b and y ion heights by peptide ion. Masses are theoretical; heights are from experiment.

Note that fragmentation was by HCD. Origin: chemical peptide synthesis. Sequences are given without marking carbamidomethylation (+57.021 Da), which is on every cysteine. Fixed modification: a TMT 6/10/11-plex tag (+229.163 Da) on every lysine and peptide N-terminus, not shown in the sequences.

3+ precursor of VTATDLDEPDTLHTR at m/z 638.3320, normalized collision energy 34
175.119 : 7 y1; 207.116 : 2 y3 2+
276.167 : 12 y2; 314.182 : 4 y5 2+
329.239 : 10 b1; 413.226 : 24 y3
420.222 : 48 y7 2+; 430.286 : 9 b2
501.323 : 20 b3; 526.310 : 11 y4
602.371 : 15 b4; 627.357 : 35 y5
717.398 : 100 b5; 742.384 : 23 y6
830.482 : 13 b6; 839.437 : 82 y7
945.509 : 47 b7; 968.480 : 13 y8
1074.552 : 21 b8; 1083.506 : 15 y9

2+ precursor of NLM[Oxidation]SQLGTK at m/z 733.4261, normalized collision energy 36
344.213 : 100 b1; 376.276 : 60 y1
457.297 : 80 b2; 477.323 : 20 y2
534.345 : 100 y3; 604.333 : 20 b3
647.429 : 60 y4; 775.488 : 40 y5
819.423 : 20 b5; 862.520 : 60 y6

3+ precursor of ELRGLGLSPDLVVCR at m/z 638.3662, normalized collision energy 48
175.119 : 83 y1; 314.703 : 18 b3 2+
335.150 : 22 y2; 343.213 : 10 b4 2+
359.213 : 49 b1; 399.755 : 3 b5 2+
428.266 : 13 b6 2+; 434.218 : 22 y3
472.297 : 15 b2; 484.808 : 8 b7 2+
528.324 : 19 b8 2+; 533.286 : 18 y4
576.851 : 3 b9 2+; 628.398 : 3 b3
634.364 : 100 b10 2+; 646.370 : 45 y5
690.906 : 5 b11 2+; 761.397 : 14 y6
777.943 : 2 y14 2+; 855.525 : 4 b6
858.450 : 13 y7; 945.482 : 5 y8
968.609 : 2 b7; 1055.641 : 2 b8
1115.588 : 4 y10; 1228.672 : 1 y11
1267.721 : 6 b10; 1285.693 : 2 y12

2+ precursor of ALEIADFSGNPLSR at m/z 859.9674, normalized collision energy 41
175.119 : 48 y1; 262.151 : 12 y2
301.207 : 95 b1; 375.235 : 2 y3
414.291 : 49 b2; 472.288 : 34 y4
543.334 : 100 b3; 586.331 : 5 y5
643.352 : 9 y6; 656.418 : 32 b4
727.455 : 17 b5; 730.384 : 8 y7
842.482 : 50 b6; 877.453 : 63 y8
989.551 : 7 b7; 992.480 : 7 y9
1063.517 : 13 y10; 1076.583 : 4 b8
1133.604 : 4 b9; 1176.601 : 11 y11
1247.647 : 8 b10; 1305.643 : 7 y12
1418.727 : 7 y13

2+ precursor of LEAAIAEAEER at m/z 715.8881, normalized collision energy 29
175.119 : 50 y1; 304.162 : 100 y2
343.254 : 40 b1; 472.297 : 46 b2
504.241 : 51 y4; 543.334 : 19 b3
614.371 : 33 b4; 633.284 : 6 y5
704.321 : 17 y6; 727.455 : 47 b5
798.492 : 30 b6; 817.405 : 14 y7
888.442 : 17 y8; 927.535 : 55 b7
959.479 : 36 y9; 998.572 : 22 b8
1088.522 : 46 y10; 1127.615 : 73 b9
1256.657 : 30 b10

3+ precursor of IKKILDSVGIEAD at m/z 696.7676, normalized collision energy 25
134.045 : 32 y1; 205.082 : 59 y2
334.124 : 27 y3; 504.230 : 9 y5
585.931 : 9 b4 2+; 642.473 : 14 b5 2+
690.330 : 18 y7; 699.986 : 100 b6 2+
743.502 : 9 b7 2+; 793.036 : 41 b8 2+
821.547 : 55 b9 2+; 878.089 : 100 b10 2+
942.610 : 95 b11 2+; 978.129 : 9 b12 2+